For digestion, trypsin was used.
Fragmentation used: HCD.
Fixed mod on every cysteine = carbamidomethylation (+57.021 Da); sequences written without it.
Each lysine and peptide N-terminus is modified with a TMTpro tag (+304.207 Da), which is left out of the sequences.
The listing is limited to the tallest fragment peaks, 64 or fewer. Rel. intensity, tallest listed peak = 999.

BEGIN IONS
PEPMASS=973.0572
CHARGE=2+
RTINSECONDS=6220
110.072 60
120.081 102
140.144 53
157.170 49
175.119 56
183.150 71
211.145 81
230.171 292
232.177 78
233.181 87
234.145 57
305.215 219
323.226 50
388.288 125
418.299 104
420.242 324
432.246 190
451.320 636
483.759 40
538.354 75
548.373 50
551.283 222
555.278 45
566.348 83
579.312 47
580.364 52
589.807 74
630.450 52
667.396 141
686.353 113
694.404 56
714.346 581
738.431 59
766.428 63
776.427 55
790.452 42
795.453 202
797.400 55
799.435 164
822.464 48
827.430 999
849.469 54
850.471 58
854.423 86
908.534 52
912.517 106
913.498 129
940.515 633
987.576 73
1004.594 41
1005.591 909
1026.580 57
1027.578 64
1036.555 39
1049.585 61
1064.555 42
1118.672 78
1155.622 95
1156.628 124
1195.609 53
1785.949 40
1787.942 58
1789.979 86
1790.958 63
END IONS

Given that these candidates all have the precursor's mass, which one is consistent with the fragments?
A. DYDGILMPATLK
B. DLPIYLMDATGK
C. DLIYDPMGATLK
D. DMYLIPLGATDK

D.

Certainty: near certain
Fragment annotation:
183.150 int(IP-CO)
211.145 int(IP)
305.215 whole tag
420.242 b1
451.320 y1
551.283 b2
555.278 int(PLGATD)
566.348 y2
667.396 y3
686.353 a3
714.346 b3
738.431 y4
795.453 y5
799.435 a4
827.430 b4
908.534 y6
912.517 a5
940.515 b5
987.576 y7-H2O
1005.591 y7
1118.672 y8